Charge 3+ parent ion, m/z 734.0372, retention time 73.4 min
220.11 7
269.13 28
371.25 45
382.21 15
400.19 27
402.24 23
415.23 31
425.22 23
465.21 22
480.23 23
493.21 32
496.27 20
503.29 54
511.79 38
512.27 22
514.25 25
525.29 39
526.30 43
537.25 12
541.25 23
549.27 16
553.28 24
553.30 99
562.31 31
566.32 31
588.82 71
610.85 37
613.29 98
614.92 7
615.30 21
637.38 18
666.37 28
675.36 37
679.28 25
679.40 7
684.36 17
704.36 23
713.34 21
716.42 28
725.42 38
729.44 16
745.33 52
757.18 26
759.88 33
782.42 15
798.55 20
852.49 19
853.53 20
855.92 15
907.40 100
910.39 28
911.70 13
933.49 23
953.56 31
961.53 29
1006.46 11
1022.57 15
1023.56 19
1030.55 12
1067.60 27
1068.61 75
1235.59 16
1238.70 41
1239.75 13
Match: LAGGQGSLPLAGTAVYMTSYSR (prob. 0.90)
Elemental formula: C96H154N26O31S
Explained intensity: 16%
Bond coverage: 7 of 21
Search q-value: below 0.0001
Species: Flavobacterium johnsoniae
Fragment annotation: 425.22 -> y3 | 553.28 -> b7-H2O | 613.29 -> y5 | 684.36 -> b8 | 907.40 -> y7 | 1006.46 -> y8 | 1022.57 -> b12 | 1235.59 -> y11

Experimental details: The sample material stems from Flavobacterium johnsoniae. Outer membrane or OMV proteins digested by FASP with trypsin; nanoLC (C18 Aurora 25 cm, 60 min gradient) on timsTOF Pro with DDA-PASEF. The sample: medium: CYE medium. The enzyme used for digestion was trypsin. Note that the instrument was timsTOF Pro.